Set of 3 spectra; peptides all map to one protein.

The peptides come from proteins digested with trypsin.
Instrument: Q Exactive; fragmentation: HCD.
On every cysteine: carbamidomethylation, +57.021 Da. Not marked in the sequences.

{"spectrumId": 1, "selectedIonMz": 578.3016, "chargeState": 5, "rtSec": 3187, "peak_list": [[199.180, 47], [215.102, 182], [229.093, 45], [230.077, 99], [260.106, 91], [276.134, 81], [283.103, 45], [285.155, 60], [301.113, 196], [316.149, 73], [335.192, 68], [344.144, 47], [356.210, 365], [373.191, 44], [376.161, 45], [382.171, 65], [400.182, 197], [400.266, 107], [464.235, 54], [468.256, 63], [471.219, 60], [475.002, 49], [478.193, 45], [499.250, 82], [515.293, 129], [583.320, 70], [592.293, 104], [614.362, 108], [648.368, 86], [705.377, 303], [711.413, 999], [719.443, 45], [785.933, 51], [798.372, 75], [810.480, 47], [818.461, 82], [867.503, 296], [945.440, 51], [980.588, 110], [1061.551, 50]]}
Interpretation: VDGGAVANNFLMQFQSDILGVPVDRPK - 0.99
Peak labels:
711.41  y6
356.21  y6²⁺
867.50  y8
400.18  b5
301.11  internal DGGA
215.10  b2
515.29  y4
980.59  y9
614.36  y5
400.27  y3
230.08  internal DGG
260.11  internal MQ
648.37  y12²⁺
499.25  b6
276.13  internal QF
798.37  b9
316.15  internal SDI
382.17  b5-H2O
468.26  internal PVDR
285.16  internal VAN
785.93  y14²⁺
945.44  b10
810.48  y7
376.16  internal NNF
478.19  internal FQSD
229.09  internal NN
373.19  internal LMQ

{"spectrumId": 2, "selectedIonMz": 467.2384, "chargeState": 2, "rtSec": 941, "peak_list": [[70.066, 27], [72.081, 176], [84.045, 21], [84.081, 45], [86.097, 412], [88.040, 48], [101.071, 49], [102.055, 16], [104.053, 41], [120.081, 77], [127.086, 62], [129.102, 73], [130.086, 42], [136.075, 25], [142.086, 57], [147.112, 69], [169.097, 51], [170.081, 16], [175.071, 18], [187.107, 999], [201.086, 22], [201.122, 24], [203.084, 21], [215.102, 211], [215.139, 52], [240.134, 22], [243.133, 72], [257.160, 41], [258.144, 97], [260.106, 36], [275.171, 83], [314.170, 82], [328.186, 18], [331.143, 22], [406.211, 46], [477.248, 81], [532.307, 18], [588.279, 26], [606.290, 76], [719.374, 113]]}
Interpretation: DVLEAMQK - 0.99
Peak labels:
187.11  a2
86.10  imm L/I
215.10  b2
72.08  imm V
719.37  y6
258.14  y2-NH3
275.17  y2
314.17  internal LEA
477.25  y4
606.29  y5
129.10  y1-H2O
243.13  internal LE
147.11  y1
215.14  internal LE-CO
101.07  imm Q
88.04  a1
406.21  y3
84.08  imm K-NH3
130.09  y1-NH3
257.16  y2-H2O
104.05  imm M
260.11  internal MQ
588.28  y5-H2O
201.09  internal EA
331.14  internal AMQ
203.08  internal AM
84.05  imm E-H2O
328.19  b3
102.06  imm E

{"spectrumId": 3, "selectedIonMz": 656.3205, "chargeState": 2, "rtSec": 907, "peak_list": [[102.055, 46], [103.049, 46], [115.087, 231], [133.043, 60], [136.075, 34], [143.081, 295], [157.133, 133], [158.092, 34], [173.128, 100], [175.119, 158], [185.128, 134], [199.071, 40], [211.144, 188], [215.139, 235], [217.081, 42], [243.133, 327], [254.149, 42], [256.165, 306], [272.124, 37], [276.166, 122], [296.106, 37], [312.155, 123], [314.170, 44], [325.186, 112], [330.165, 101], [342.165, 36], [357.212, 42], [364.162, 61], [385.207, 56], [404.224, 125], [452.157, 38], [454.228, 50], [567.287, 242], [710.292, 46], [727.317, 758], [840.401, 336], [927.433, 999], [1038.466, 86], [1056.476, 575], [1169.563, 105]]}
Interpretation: AALESICYQTR - 0.99
Peak labels:
927.43  y7
727.32  y5
1056.48  y8
840.40  y6
243.13  internal LE
256.17  b3
143.08  b2
567.29  y4
215.14  internal LE-CO
115.09  a2
175.12  y1
185.13  internal AL
157.13  internal AL-CO
404.22  y3
312.16  internal LES-H2O
276.17  y2
1169.56  y9
330.17  internal LES
1038.47  y8-H2O
364.16  y5²⁺
133.04  imm C(cam)
385.21  b4
454.23  b5-H2O
710.29  y5-NH3
102.06  imm E
314.17  internal ALE
217.08  internal ES
357.21  a4
199.07  internal ES-H2O
452.16  internal CYQ
136.08  imm Y
158.09  y1-NH3

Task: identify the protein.
Glycerol kinase (glpK, F4LVR2, Tepidanaerobacter acetatoxydans).

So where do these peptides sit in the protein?
AALESICYQTR (377-387), DVLEAMQK (388-395), VDGGAVANNFLMQFQSDILGVPVDRPK (406-432).

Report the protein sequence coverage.
The peptides cover 46 of the 497 residues, i.e. 9%.